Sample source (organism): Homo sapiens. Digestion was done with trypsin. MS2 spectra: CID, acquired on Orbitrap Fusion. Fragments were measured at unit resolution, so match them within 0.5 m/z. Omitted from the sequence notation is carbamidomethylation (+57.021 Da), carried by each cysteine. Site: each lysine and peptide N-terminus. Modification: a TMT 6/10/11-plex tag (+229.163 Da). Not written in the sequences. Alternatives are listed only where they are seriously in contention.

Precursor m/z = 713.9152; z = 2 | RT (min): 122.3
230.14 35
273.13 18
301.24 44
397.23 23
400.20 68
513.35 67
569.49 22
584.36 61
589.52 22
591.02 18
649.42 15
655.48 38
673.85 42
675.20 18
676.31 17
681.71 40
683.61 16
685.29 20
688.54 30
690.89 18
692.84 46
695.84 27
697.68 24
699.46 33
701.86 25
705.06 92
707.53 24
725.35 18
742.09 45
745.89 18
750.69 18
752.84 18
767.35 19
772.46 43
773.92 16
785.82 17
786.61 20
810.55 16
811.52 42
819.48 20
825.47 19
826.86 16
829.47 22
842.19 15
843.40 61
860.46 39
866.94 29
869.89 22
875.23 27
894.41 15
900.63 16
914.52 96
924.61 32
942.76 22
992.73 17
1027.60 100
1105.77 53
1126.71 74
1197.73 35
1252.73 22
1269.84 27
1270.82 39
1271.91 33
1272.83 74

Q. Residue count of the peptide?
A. It has 11 residues.

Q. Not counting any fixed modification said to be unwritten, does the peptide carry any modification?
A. Negative.

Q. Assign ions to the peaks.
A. 685.29: y5; 772.46: y6; 843.40: y7; 914.52: y8; 1027.60: y9; 1126.71: y10; 301.24: b1; 400.20: b2; 513.35: b3; 584.36: b4; 655.48: b5; 829.47: b7; 942.76: b8; 1105.77: b9; 1252.73: b10; 825.47: y7-H2O; 811.52: b7-H2O; 924.61: b8-H2O; 273.13: a1; 705.06: p-H2O²⁺

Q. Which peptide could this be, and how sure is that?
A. {"AVLAASSLYFR": 0.99}